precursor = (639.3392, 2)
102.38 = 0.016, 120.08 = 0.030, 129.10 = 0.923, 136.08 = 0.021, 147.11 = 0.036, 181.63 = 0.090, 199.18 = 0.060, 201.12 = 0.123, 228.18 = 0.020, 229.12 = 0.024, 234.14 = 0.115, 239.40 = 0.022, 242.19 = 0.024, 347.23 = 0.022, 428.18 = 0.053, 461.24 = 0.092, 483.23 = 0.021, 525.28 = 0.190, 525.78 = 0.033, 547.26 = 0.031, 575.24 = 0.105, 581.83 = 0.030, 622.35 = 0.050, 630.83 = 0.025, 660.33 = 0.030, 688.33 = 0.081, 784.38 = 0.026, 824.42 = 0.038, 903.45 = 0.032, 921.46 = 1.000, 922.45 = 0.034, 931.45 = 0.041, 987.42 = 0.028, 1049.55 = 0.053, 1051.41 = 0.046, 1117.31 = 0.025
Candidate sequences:
#1 DLKPSDQFISK - 0.99
Monoisotopic mass: 1276.6663 Da
Backbone bonds with an ion: 9 of 10
Measured neutral mass: 1276.664 Da
Peptide ends: one end was not made by the enzyme
Peak labels: y1 = 147.11, y2 = 234.14, y3 = 347.23, y5 = 622.35, y7 = 824.42, y8 = 921.46, y8++ = 461.24, y9 = 1049.55, y9++ = 525.28, y10++ = 581.83, b2 = 229.12, b7 = 784.38, b8 = 931.45, y1-H2O = 129.10, y8-H2O = 903.45, a2 = 201.12, prec-NH3++ = 630.83, int(LK) = 242.19, int(PSDQ) = 428.18, int(PSDQF) = 575.24, int(PSDQFI) = 688.33, imm F = 120.08

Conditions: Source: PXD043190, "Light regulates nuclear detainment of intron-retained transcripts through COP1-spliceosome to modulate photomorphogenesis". Sample species: Arabidopsis thaliana. Sample details: genotype: DCS1 overexpression (YFP tag); treatment: immunoprecipitation bait DCS1 (YFP tag). The protease used was trypsin. Measured on Orbitrap Fusion (HCD).